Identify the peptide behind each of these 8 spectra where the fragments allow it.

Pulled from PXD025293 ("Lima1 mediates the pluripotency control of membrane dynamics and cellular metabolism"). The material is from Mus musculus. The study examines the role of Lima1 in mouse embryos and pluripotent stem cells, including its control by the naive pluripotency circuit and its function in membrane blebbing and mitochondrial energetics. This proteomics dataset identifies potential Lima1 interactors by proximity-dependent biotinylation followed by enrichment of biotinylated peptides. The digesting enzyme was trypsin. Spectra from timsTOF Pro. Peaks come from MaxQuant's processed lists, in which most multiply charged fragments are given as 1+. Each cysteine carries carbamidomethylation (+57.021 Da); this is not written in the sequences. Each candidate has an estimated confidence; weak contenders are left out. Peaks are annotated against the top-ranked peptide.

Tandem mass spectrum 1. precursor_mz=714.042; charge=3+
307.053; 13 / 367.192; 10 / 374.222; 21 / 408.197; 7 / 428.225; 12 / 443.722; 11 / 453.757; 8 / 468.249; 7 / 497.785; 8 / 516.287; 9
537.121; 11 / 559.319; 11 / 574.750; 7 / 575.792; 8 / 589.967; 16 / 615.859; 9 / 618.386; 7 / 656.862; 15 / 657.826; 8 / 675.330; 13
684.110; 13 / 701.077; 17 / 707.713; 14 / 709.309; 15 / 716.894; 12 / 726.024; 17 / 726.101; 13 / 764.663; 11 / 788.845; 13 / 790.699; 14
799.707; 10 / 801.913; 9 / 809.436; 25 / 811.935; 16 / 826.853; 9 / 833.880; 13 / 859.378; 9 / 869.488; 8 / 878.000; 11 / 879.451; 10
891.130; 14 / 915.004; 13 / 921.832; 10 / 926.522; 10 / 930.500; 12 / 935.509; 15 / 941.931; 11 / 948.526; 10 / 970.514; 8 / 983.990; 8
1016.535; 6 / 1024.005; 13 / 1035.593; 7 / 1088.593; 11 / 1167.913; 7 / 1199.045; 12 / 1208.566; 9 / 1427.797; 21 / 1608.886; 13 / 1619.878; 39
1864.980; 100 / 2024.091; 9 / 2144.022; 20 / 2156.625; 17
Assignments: 367.192 [y3]; 468.249 [y4]; 809.436 [y7]; 1864.980 [y15]; 657.826 [b10-NH3 2+]
Leading candidate: FQPFKPFYYILDITYGK
Posterior probability: 90%
Other possibilities: n/a

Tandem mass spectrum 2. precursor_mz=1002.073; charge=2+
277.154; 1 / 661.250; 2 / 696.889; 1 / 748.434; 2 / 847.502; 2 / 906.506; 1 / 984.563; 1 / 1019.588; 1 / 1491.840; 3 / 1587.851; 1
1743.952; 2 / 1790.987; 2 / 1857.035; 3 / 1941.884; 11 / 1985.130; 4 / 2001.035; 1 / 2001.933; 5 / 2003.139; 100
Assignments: 906.506 [y8]; 1019.588 [y9]; 696.889 [y12 2+]; 1491.840 [y13]; 1790.987 [y16]; 748.434 [b7]; 847.502 [b8]; 984.563 [b9]; 1743.952 [b16]; 1857.035 [b17]; 2003.139 [precursor]
Leading candidate: IVLADVHVHILGSFQNIK
Posterior probability: 90%
Other possibilities: n/a

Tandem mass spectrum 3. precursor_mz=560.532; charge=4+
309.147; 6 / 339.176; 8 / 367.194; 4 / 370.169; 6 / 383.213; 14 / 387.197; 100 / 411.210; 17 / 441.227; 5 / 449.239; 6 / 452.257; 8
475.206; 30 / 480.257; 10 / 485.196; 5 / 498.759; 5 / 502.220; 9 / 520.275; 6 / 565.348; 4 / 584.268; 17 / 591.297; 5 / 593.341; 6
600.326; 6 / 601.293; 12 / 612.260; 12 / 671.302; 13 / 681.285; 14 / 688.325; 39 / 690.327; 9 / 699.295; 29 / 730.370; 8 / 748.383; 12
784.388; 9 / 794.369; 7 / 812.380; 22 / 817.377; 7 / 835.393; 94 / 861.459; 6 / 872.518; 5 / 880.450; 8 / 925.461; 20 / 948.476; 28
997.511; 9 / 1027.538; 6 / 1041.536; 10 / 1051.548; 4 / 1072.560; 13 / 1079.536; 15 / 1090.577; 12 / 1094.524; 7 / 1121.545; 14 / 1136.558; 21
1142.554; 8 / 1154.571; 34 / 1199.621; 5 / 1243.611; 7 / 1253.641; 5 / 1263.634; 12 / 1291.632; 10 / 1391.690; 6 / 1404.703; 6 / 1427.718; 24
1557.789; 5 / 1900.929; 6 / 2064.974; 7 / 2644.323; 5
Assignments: 387.197 [y3]; 502.220 [y4]; 601.293 [y5]; 688.325 [y6]; 835.393 [y7]; 948.476 [y8]; 1142.554 [y10]; 1243.611 [y11]; 1427.718 [y13]; 475.206 [b4]; 612.260 [b5]; 699.295 [b6]; 812.380 [b7]; 925.461 [b8]; 498.759 [b9 2+]; 1154.571 [b11]; 1291.632 [b12]; 1404.703 [b13]; 2064.974 [b19]; 370.169 [y3-NH3]; 485.196 [y4-NH3]; 584.268 [y5-NH3]; 671.302 [y6-NH3]; 817.377 [y7-H2O]; 411.210 [b4-CH4SO]; 681.285 [b6-H2O]; 748.383 [b7-CH4SO]; 794.369 [b7-H2O]; 1079.536 [b10-H2O]; 1090.577 [b11-CH4SO]; 1136.558 [b11-H2O]; 784.388 [a7]; 1263.634 [a12]
Leading candidate: RNGM[Oxidation]HSLIATGHLFSVDPDR
Posterior probability: 99%
Other possibilities: n/a

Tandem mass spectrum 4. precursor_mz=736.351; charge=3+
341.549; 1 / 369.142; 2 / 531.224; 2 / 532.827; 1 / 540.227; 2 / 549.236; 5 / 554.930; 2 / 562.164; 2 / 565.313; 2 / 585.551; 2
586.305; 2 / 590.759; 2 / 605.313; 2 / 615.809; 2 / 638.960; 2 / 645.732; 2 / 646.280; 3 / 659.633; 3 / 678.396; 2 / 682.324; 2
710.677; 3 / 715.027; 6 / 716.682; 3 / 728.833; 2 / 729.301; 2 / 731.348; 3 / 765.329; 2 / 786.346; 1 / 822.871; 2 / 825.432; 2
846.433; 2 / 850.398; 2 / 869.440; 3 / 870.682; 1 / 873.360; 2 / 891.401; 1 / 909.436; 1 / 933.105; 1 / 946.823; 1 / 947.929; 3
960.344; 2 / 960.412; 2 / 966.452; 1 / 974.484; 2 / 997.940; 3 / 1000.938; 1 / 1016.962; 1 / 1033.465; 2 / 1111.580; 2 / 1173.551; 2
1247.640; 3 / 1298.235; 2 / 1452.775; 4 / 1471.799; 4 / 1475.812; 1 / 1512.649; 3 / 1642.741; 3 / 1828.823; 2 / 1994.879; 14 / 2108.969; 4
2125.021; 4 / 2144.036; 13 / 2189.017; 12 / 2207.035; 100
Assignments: 786.346 [y5]; 873.360 [y6]; 960.412 [y7]; 549.236 [y8 2+]; 646.280 [y10 2+]; 765.329 [y12 2+]; 1642.741 [y13]; 1994.879 [y16]; 997.940 [y16 2+]; 565.313 [b5]; 678.396 [b6]; 1247.640 [b11]; 850.398 [b15 2+]; 1016.962 [b17 2+]; 1033.465 [y8-CH4SO]; 540.227 [y8-H2O 2+]; 1512.649 [y12-NH3]; 615.809 [b11-NH3 2+]; 2207.035 [precursor]
Leading candidate: VLTNHIHTGHHSSMFWM[Oxidation]R
Posterior probability: 65%
Other possibilities: VLTNHIHTGHHSSM[Oxidation]FWMR (prob. 30%)

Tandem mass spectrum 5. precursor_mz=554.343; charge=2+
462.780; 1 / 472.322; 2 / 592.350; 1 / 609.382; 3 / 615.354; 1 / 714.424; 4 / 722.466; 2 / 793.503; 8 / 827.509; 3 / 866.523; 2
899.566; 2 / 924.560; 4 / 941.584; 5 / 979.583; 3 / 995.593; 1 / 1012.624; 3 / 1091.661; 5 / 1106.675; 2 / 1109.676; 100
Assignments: 472.322 [y4]; 609.382 [y5]; 722.466 [y6]; 793.503 [y7]; 979.583 [y8]; 592.350 [y5-NH3]
Leading candidate: KWALHILAR
Posterior probability: 90%
Other possibilities: n/a

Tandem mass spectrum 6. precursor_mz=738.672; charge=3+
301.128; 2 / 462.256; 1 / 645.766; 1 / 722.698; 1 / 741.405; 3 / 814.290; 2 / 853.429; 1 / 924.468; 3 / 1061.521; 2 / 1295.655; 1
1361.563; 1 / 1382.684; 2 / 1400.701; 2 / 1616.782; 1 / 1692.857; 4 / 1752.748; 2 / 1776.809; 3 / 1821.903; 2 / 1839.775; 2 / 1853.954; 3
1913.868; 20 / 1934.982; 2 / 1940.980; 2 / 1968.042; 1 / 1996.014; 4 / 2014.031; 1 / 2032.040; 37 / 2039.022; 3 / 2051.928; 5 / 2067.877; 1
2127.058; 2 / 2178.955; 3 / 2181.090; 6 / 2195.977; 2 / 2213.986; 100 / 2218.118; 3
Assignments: 462.256 [y4]; 853.429 [y7]; 924.468 [y8]; 1061.521 [y9]; 1400.701 [y12]; 1616.782 [y14]; 1776.809 [y15]; 1913.868 [y16]; 301.128 [b2]; 814.290 [b6]; 645.766 [b10 2+]; 1361.563 [b11]; 1752.748 [b14]; 1839.775 [b15]; 2067.877 [b17]; 1382.684 [y12-H2O]; 2213.986 [precursor]
Leading candidate: YHHCTDEPLHAIYDSVEK
Posterior probability: 99%
Other possibilities: n/a

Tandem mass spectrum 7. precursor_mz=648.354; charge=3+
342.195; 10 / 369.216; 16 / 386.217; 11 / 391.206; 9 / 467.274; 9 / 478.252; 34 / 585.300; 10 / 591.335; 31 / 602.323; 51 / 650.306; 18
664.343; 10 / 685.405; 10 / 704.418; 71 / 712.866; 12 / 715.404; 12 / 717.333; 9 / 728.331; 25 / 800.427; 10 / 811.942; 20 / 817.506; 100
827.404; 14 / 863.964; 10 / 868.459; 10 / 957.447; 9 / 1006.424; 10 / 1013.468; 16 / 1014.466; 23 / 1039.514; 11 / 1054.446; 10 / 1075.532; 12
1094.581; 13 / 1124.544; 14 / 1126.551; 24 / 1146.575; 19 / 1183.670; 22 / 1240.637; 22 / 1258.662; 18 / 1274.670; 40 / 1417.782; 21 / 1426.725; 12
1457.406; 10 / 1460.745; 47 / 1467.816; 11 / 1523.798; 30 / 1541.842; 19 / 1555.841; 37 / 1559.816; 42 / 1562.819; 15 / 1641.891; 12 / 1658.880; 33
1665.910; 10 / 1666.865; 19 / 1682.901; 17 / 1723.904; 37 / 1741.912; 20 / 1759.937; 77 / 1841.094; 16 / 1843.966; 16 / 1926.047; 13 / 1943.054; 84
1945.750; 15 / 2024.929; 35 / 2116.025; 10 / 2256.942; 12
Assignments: 478.252 [y4]; 591.335 [y5]; 704.418 [y6]; 817.506 [y7]; 1417.782 [y13]; 1682.901 [y15]; 728.331 [b6]; 827.404 [b7]; 1013.468 [b9]; 1126.551 [b10]; 1943.054 [precursor]
Leading candidate: FIQHDSVEGILIIHHGK
Posterior probability: 99%
Other possibilities: n/a

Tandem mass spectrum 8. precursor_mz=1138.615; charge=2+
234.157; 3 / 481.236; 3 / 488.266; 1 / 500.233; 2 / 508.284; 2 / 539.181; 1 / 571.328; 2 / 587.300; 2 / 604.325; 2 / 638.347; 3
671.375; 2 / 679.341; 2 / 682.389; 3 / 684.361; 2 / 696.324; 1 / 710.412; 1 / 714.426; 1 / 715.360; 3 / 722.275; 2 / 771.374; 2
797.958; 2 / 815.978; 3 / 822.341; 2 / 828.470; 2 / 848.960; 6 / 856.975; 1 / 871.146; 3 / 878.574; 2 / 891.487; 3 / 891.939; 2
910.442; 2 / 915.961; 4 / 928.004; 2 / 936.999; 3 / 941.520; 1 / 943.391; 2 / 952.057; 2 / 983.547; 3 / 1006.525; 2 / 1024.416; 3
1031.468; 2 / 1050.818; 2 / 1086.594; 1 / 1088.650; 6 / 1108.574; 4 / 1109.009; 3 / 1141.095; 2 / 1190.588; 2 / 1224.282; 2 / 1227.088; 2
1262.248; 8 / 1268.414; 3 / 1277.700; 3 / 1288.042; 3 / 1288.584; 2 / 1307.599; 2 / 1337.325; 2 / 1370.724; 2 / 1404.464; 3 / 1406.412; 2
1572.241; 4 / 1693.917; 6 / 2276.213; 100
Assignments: 587.300 [y5]; 715.360 [y6]; 941.520 [y8]; 983.547 [y18 2+]; 481.236 [b4]; 679.341 [b6]; 891.487 [b8]; 684.361 [y12-H2O 2+]; 2276.213 [precursor]
Leading candidate: YFLGTPVLEPAFIIQHFAGR
Posterior probability: 90%
Other possibilities: n/a